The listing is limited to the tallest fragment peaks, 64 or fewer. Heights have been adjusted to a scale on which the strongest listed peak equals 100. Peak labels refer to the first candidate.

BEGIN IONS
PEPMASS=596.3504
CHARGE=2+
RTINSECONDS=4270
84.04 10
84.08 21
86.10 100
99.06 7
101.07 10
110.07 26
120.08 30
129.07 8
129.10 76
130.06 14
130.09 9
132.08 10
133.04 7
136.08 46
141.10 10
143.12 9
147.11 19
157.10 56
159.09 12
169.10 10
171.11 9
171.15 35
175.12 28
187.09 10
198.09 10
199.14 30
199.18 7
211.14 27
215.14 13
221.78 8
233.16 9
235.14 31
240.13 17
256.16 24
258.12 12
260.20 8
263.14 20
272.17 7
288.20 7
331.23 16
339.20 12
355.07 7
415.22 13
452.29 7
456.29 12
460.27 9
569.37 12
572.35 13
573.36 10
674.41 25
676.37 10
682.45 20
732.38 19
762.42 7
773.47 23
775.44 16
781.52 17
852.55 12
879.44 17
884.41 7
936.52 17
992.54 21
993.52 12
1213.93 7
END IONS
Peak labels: 147.11: y1 +K, 260.20: y2 +L, 331.23: y3 +A, 460.27: y4 +E, 573.36: y5 +L, 674.41: y6 +T, 773.47: y7 +V, 157.10: b2 +GV, 256.16: b3 +V, 130.09: y1-NH3, 129.10: a2, 415.22: internal TLEA, 84.04: E-H2O immonium, 84.08: K-NH3 immonium, 86.10: L/I immonium, 136.08: Y immonium
Interpretation: GVVYVTLEALK (99%)
Formula: C56H94N12O16
Matched intensity: 41%
Backbone bonds with an ion: 9 of 10
Protein match: Glutamate dehydrogenase (gdhA, A0A0K2G876)
Species: Nitrospira moscoviensis
Neutral mass: 1190.686 Da
Residues whose order the peaks leave open: G1-V2
Further peaks fit a co-eluting peptide: VVLFC[Carbamidomethyl]GGLGLR [z=2] - 175.12: y1, 199.14: b2, 288.20: y2, 572.35: y6, 732.38: y7, 879.44: y8, 992.54: y9

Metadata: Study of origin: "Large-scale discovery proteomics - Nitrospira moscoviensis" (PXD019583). The material is from Nitrospira moscoviensis. Experimental condition: run type: fraction series; strain: M-1; genome: NZ_CP011801.1; material: cells; medium: NOB mineral salts medium with nitrite; setting: membrane bioreactor, steady state; extract: soluble protein fraction, high pH reversed-phase fractionated; fraction: high pH fraction 8. Digestion: trypsin. Spectra from Q Exactive.